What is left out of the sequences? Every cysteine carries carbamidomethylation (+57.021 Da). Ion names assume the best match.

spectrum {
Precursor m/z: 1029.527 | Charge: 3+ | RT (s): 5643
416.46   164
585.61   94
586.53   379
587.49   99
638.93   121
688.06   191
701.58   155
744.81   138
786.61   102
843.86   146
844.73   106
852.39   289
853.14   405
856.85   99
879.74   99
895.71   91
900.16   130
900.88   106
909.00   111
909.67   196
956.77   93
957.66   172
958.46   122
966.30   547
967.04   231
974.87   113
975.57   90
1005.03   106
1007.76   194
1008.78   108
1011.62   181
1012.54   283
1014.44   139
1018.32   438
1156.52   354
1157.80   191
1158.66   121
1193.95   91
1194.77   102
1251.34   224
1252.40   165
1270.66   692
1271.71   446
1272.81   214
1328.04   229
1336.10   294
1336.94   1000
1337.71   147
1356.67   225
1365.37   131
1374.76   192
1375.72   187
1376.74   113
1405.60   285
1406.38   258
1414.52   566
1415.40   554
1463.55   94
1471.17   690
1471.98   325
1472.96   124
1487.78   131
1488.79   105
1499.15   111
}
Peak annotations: 416.46 y4, 586.53 y6, 701.58 y7, 1156.52 y11, 1270.66 y12, 856.85 y16++, 1374.76 b13, 688.06 b13++, 1487.78 b14, 744.81 b14++, 852.39 b16++, 909.00 b17++, 966.30 b18++, 1193.95 b22++, 1251.34 b23++, 1336.10 b25++, 1414.52 b27++, 1471.17 b28++, 1356.67 b13-H2O or y25-H2O++, 587.49 y6 13C, 1271.71 y12 13C, 1375.72 b13 13C, 1488.79 b14 13C
Peptide matches:
  EAVGQGDKDFDLVITDINMPNLDGIGVIK (0.99)
Mods: none
Theoretical neutral mass: 3085.5642 Da
Explained intensity: 44%
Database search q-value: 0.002
Protein: Uncharacterized protein BB0570 (BB0570, Q0MYS3)
Residues: 44-72
Species: Borreliella burgdorferi

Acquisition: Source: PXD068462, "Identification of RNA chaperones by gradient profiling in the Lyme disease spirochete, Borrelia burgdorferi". Organism: Borreliella burgdorferi. Gradient profiling of Borrelia burgdorferi lysate on a glycerol gradient to find RNA-binding proteins that co-sediment with small RNAs and nascent mRNAs. Proteins in each gradient fraction of one lysate were identified by label-free LC-MS/MS; candidate proteins were then tested for RNA chaperone activity in vitro. Sample conditions: run type: fraction series; strain: B31-5A4; material: cell lysate; medium: BSK-II medium; extract: glycerol gradient 10-40% fraction; fraction: fraction 2. Digestion enzyme: trypsin. Fragmentation: CID; instrument: LTQ Orbitrap Velos. Fragment masses are of low resolution, good to about 0.5 m/z.